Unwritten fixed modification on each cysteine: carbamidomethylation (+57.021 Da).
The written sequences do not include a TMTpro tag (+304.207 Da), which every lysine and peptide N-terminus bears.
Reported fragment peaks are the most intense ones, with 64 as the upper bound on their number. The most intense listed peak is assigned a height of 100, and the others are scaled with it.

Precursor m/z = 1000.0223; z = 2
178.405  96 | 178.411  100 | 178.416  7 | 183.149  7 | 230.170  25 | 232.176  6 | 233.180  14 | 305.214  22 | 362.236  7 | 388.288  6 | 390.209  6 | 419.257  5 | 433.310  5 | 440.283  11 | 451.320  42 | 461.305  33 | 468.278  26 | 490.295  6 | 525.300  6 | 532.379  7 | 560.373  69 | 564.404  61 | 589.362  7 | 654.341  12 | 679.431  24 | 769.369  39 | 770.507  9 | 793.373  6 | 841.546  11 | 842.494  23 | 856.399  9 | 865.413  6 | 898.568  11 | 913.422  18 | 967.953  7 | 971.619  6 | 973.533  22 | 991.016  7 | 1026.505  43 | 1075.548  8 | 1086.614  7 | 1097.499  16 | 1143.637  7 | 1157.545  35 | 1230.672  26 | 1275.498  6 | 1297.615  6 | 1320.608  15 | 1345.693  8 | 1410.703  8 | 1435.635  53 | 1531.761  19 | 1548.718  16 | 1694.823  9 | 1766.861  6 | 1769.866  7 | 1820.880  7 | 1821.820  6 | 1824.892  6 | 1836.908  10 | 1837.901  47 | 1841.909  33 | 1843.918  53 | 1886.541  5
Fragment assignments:
451.320 → y1
564.404 → y2
679.431 → y3
842.494 → y4
973.533 → y5
1086.614 → y6
1143.637 → y7
1230.672 → y8
1345.693 → y9
1531.761 → y11
468.278 → b1
525.300 → b2
654.341 → b3
769.369 → b4
856.399 → b5
913.422 → b6
1026.505 → b7
1157.545 → b8
1320.608 → b9
1435.635 → b10
1548.718 → b11
433.310 → y1-H2O
440.283 → a1
991.016 → parent-H2O++
305.214 → intact tag
Proposed peptide: YGEDSGLMYDLK
Estimated confidence: very high, 99%
Lower-ranked matches: nothing close
Modifications: only the fixed ones
Chemical formula: C77[13C]14H141N15[15N]4O28S
Monoisotopic mass: 1998.0265 Da
Precursor mass error: +1.8 ppm
Cleavages seen: 11 of 11
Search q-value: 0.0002
Source protein: Histidine--tRNA ligase, mitochondrial (HARS2, P49590)
Location: 108-119
Neutral mass: 1998.030 Da
Residues whose order the peaks leave open: none

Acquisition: The sample is from Homo sapiens. Sample conditions: strain: HCT116; material: cell lysate; extract: soluble fraction after 48-58 °C heat gradient; multiplexed treatments: water control, O-acetyl-ADP-ribose, ADP-ribose, nicotinamide, NAD, AMP (1 mM each). The protease here was trypsin. The mass spectrometer used was Orbitrap Fusion Lumos, with HCD as the fragmentation method.